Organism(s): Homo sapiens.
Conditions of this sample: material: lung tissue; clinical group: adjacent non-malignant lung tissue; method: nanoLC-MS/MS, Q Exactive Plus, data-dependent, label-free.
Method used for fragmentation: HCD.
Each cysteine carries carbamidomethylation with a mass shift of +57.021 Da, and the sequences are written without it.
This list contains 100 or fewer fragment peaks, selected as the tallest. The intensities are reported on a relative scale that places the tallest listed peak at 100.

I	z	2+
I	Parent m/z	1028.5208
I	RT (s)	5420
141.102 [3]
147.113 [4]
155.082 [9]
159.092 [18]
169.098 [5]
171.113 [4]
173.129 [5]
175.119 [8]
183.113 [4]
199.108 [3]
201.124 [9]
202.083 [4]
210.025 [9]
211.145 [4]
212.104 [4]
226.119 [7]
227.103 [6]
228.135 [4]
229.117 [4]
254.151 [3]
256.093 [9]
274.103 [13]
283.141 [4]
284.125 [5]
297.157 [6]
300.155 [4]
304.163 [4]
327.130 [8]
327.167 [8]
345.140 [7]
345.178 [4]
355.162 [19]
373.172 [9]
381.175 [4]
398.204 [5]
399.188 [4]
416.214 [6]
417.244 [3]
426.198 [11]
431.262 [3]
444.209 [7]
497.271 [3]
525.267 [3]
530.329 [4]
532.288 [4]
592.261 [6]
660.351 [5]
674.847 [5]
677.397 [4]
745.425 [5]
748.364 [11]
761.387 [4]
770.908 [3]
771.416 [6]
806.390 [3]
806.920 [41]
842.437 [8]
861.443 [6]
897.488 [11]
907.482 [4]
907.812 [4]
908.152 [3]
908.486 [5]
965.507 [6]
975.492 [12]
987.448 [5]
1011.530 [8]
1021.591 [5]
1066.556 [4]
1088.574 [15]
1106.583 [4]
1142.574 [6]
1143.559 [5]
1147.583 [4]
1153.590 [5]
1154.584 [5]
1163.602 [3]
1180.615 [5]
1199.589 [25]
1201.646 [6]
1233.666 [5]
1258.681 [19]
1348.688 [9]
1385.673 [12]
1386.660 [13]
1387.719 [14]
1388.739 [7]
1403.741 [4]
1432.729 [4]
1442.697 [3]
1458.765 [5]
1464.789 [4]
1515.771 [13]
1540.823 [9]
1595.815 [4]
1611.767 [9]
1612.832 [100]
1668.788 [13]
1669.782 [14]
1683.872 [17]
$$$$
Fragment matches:
y15: 1612.832
y15++: 806.920
b4-H2O: 355.162
y11: 1258.681
y16: 1683.872
y9: 1088.574
y12: 1387.719
b3: 274.103
y14: 1515.771
y8: 975.492
y6: 748.364
b5-H2O: 426.198
int. PG: 155.082
b4: 373.172
b3-H2O: 256.093
int. TV: 201.124
y16++: 842.437
int. APG: 226.119
b5: 444.209
a5: 416.214
int. APGA: 297.157
y5: 592.261
y7: 861.443
y10: 1201.646
int. TV-CO: 173.129
y13: 1458.765
int. AP: 169.098
b15: 1464.789
int. EGL: 300.155
int. VA: 171.113
int. LN: 228.135
int. TV-H2O: 183.113
y15-NH3: 1595.815
a4: 345.178
int. AP-CO: 141.102
int. PGAEGL: 525.267
Candidate: GDTVAPGAEGLLNLRPDDFV 0.99
Modified residues: none
Theoretical neutral mass: 2055.0273 Da
Precursor mass error: -0.1 ppm
Matched intensity: 52%
Protein: Laminin subunit alpha-5 (LAMA5, O15230)
Location: 2856-2875
Protein's organism: Homo sapiens
Measured neutral mass: 2055.027 Da
Stretches of unproven order: G1-T3, P16-V20